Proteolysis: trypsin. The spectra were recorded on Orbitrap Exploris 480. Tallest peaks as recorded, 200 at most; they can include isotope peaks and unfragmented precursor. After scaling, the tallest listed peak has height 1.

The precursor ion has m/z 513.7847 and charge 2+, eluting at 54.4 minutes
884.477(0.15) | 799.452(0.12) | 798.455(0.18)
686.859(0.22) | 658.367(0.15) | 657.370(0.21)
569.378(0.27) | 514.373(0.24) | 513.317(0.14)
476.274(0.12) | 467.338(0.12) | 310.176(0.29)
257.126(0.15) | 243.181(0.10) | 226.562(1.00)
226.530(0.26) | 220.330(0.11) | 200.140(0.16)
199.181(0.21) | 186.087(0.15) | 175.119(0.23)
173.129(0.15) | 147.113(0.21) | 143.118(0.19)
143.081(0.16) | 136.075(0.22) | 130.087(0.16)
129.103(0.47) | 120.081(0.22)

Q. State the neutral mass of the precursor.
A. Taking the proton mass 1.00728 off the m/z and then multiplying by 2 gives 1025.555 Da.

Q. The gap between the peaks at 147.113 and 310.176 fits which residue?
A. The difference is 163.063, which corresponds to tyrosine (Y), residue mass 163.063.

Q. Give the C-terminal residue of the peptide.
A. Lysine, i.e. K.

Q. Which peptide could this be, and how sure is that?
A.
* AANLFTVYK (99%)

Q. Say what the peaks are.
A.
- 120.08: Imm-F
- 129.10: y1-H2O
- 130.09: y1-NH3
- 136.08: Imm-Y
- 143.08: b2
- 147.11: y1
- 257.13: b3
- 310.18: y2
- 657.37: y5
- 884.48: y7

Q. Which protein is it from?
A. Alcohol dehydrogenase (DAEQUDRAFT_749937, A0A165S715, Daedalea quercina), residues 163 to 171 (shared; other genes: 2).

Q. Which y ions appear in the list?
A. y1, y2, y5 and y7.

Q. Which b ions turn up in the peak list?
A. b2 and b3.